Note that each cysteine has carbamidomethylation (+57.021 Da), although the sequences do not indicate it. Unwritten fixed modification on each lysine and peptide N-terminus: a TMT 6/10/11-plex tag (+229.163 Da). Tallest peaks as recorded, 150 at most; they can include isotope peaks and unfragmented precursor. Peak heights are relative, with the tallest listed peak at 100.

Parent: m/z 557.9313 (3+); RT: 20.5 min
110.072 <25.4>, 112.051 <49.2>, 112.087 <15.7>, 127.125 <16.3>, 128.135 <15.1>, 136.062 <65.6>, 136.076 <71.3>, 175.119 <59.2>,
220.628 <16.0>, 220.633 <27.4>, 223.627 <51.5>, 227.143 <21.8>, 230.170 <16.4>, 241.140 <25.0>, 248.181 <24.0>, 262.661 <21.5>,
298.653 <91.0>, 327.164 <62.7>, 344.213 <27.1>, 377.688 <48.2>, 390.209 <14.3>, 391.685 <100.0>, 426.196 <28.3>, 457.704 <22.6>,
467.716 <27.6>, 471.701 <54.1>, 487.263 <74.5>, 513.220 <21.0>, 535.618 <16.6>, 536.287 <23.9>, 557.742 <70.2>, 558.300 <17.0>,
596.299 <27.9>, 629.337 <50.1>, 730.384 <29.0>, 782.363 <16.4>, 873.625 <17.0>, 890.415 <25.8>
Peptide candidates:
1. NHDGECTAAPTNR (0.99)
PTMs: only the fixed ones
Formula: C63[13C]4H107N22[15N]O25S
Mass error: +5.2 ppm
Cleavages seen: 10 of 12
Protein match: Nuclear pore complex protein Nup160 (NUP160, Q12769)
Position in protein: 1161-1173
Interpreted peaks: y1 = 175.12 | y3 = 390.21 | y4 = 487.26 | y6 = 629.34 | y7 = 730.38 | y8 = 890.42 | b1 = 344.21 | b2^2+ = 241.14 | b3 = 596.30 | b3^2+ = 298.65 | b4^2+ = 327.16 | b5 = 782.36 | b5^2+ = 391.69 | b6^2+ = 471.70 | b7-H2O^2+ = 513.22 | Imm-H = 110.07 | Imm-R-NH3 = 112.09 | whole tag = 230.17 | reporter ion = 127.13 | reporter ion = 128.14

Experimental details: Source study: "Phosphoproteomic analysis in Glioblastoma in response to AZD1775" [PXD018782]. The sample comes from Homo sapiens. The protease here was trypsin. Fragmentation type: HCD.